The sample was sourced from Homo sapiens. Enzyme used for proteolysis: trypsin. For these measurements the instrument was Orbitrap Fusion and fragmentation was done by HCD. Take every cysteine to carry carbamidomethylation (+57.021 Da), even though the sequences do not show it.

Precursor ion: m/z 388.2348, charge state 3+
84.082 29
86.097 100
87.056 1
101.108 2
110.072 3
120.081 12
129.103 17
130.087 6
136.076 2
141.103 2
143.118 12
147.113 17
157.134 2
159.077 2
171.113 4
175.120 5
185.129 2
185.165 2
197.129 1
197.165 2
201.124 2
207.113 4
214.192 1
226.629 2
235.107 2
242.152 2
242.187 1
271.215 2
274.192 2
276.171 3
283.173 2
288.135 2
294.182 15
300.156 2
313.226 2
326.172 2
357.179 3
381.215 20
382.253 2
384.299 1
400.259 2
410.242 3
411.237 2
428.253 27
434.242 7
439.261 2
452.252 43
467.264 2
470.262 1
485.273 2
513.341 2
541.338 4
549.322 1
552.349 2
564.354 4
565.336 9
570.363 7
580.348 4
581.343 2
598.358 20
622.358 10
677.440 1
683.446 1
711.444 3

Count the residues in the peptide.
Its length is 11 residues.

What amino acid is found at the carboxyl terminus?
K = lysine.

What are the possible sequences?
KIADLGLASFK
Certainty: confident, 99%

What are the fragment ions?
147.113: y1 +K; 294.182: y2 +F; 381.215: y3 +S; 452.252: y4 +A; 226.629: y4^2+; 565.336: y5 +L; 283.173: y5^2+; 622.358: y6 +G; 242.187: b2 +KI; 313.226: b3 +A; 428.253: b4 +D; 541.338: b5 +L; 598.358: b6 +G; 711.444: b7 +L; 129.103: y1-H2O; 130.087: y1-NH3; 276.171: y2-H2O; 434.242: y4-H2O; 410.242: b4-H2O; 580.348: b6-H2O; 101.108: a1; 214.192: a2; 400.259: a4; 513.341: a5; 570.363: a6; 683.446: a7; 143.118: internal-LG-CO; 157.134: internal-IA-CO; 159.077: internal-AS; 171.113: internal-LG; 185.129: internal-IA; 207.113: internal-SF-CO; 235.107: internal-SF; 242.152: internal-GLA; 300.156: internal-IAD; 357.179: internal-ADLG; 84.082: imm. K-NH3; 86.097: imm. L/I; 120.081: imm. F

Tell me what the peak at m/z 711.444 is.
Identity of m/z 711.444: b7 - the first 7 residues (KIADLGL), charge 1+.

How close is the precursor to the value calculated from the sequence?
Using the theoretical m/z of 388.2325, one obtains an error of +5.8 ppm.